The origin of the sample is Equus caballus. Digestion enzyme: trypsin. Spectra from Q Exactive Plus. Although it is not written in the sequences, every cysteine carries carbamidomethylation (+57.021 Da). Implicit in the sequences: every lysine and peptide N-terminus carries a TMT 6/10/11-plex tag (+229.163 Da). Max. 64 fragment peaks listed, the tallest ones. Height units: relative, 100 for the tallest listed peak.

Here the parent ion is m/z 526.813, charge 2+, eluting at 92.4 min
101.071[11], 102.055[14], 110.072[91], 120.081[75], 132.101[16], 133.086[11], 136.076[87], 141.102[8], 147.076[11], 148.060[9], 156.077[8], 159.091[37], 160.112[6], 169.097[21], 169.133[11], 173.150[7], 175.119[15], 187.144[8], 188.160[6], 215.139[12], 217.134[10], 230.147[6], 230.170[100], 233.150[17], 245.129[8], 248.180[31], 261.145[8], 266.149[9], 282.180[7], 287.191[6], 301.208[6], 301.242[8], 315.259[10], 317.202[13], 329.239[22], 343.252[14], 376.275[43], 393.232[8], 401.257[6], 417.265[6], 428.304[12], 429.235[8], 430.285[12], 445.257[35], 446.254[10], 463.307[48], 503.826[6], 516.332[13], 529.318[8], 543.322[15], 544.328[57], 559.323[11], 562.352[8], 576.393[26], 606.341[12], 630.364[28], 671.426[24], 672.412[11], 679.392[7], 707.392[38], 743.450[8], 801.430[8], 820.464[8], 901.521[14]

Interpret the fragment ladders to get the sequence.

Precursor (2+) at m/z 526.813: neutral mass 1051.611 Da.

b series, reading in from the N-terminus, initial value a proton (1.007):
b1 317.202: +316.195 = S with the terminal +229.16
b2 445.257: +128.055 = Q
b3 544.328: +99.071 = V
b4 707.392: +163.064 = Y
b5 820.464: +113.072 = L/I
How far from the last b ion to MH+ minus water? 214.14 = a gap, perhaps L/I + T

Combined: SQVYL<gap 214.14>. These steps give only the mass of each gap. I and L are not distinguished.

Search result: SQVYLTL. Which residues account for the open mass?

214.14: TL, 214.132 by calculation
Peptide mass: 1051.612 Da (calculated).

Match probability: 0.98
What each peak is:
  230.170 tag ion
  136.076 imm(Y)
  544.328 b(3)+
  707.392 b(4)+
  445.257 b(2)+
  233.150 y(2)+
  132.101 y(1)+
  516.332 a(3)+
  317.202 b(1)+
  215.139 y(2)-H2O+
  101.071 imm(Q)
  820.464 b(5)+
  679.392 a(4)+
  417.265 a(2)+